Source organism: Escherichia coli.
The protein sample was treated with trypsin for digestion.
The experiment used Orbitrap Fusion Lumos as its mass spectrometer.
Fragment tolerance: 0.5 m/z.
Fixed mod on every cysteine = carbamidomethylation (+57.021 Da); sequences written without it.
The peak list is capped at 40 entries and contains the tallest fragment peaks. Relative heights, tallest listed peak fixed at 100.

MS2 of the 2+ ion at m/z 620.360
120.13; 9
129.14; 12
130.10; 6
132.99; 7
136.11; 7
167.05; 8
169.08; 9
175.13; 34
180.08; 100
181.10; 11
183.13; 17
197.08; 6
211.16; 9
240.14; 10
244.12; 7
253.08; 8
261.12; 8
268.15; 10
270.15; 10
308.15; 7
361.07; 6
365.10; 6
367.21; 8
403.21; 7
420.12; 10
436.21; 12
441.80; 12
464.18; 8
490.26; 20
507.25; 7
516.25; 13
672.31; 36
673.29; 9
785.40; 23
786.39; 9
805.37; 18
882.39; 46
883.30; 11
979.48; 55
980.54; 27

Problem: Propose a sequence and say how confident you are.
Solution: LM[+15.9949]PPLGVLLDR, 99%

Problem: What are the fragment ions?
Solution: 175.13: y1 | 403.21: y3 | 516.25: y4 | 308.15: y5^2 | 672.31: y6 | 785.40: y7 | 882.39: y8 | 441.80: y8^2 | 979.48: y9 | 490.26: y9^2 | 261.12: b2 | 244.12: b2-17 | 673.29: y6 13C | 786.39: y7 13C | 883.30: y8 13C | 980.54: y9 13C

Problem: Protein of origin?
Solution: Phosphogluconate dehydratase (edd, P0ADF7), residues 490 to 500.

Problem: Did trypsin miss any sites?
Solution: Count: 0.

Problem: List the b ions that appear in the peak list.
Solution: b2.

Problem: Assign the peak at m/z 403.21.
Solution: The ion y3 accounts for m/z 403.21: the last 3 residues (LDR), charge 1+.